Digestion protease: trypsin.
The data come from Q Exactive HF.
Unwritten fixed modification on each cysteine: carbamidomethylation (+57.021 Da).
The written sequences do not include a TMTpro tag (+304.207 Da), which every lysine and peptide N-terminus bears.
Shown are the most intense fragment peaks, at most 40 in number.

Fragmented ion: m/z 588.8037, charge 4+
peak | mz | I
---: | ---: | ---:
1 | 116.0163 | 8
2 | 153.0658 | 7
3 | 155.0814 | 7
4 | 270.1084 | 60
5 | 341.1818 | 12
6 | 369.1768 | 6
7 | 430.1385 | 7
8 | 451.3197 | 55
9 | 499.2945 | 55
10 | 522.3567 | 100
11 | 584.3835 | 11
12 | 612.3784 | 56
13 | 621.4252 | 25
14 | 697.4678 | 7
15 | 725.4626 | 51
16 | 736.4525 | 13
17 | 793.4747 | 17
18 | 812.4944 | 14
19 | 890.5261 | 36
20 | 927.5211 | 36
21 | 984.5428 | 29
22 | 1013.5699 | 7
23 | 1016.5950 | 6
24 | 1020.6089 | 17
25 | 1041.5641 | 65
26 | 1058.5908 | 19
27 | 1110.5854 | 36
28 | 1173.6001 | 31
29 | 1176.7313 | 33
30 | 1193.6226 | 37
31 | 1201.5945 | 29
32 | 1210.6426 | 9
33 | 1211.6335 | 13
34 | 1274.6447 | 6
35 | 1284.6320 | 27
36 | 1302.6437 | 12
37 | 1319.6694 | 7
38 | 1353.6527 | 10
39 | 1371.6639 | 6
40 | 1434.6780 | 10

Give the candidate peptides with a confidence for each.
1) GHIISDGGCTCPGDVAK (prob. 0.99)

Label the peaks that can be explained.
155.0814 is internal-PG; 270.1084 is internal-PGD; 369.1768 is internal-PGDV; 430.1385 is internal-CPGD; 451.3197 is y1; 499.2945 is b2; 522.3567 is y2; 584.3835 is a3; 612.3784 is b3; 621.4252 is y3; 697.4678 is a4; 725.4626 is b4; 736.4525 is y4; 793.4747 is y5; 812.4944 is b5; 890.5261 is y6; 927.5211 is b6; 984.5428 is b7; 1013.5699 is a8; 1041.5641 is b8; 1173.6001 is a9; 1201.5945 is b9; 1274.6447 is a10; 1284.6320 is b10-H2O; 1302.6437 is b10

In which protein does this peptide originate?
GMP reductase (Gmpr, A0ABK0LKF6), residues 264 to 280.

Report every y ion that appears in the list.
y1, y2, y3, y4, y5 and y6.